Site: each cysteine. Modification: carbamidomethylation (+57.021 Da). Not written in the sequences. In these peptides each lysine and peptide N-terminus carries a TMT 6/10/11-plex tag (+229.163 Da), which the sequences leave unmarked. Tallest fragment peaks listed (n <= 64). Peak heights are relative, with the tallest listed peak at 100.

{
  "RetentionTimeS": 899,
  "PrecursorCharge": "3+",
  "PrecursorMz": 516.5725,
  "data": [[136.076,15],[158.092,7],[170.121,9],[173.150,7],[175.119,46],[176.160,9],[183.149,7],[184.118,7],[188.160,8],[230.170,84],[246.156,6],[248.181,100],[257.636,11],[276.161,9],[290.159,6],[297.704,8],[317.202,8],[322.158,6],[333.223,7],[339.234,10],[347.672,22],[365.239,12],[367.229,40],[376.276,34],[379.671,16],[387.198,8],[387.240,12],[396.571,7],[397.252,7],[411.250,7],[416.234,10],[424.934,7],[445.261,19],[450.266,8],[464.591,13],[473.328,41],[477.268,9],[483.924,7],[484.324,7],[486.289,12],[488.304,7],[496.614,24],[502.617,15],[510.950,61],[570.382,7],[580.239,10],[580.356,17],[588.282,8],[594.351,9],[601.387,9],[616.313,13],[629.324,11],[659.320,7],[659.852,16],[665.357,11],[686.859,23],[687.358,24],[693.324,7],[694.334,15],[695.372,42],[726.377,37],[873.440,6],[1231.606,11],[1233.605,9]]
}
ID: HM[Oxidation]EDPLEM[Oxidation]ER
Match confidence: near certain, 99%
Modifications: oxidation on M2 and oxidation on M8
Precursor error: -0.1 ppm
Matched intensity: 30%
Backbone bonds with an ion: 7 of 9
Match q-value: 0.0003
Protein's organism: Rattus norvegicus
Order taken from the database: E7-E9
Peak annotations: y1 175.119 | y4 580.239 | y5 693.324 | b1 367.229 | b1^2+ 184.118 | b2^2+ 257.636 | b3^2+ 322.158 | b4^2+ 379.671 | y1-17 158.092 | y3-64 387.198 | y5-64 629.324 | y6-64 726.377 | b2-64 450.266 | b4-64 694.334 | a1 339.234 | intact tag 230.170

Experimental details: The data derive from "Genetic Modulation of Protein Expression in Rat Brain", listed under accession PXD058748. Taxon: Rattus norvegicus. The sample: material: whole brain. The proteins had been digested by trypsin. Fragmentation was carried out by HCD, with Orbitrap Fusion as the instrument.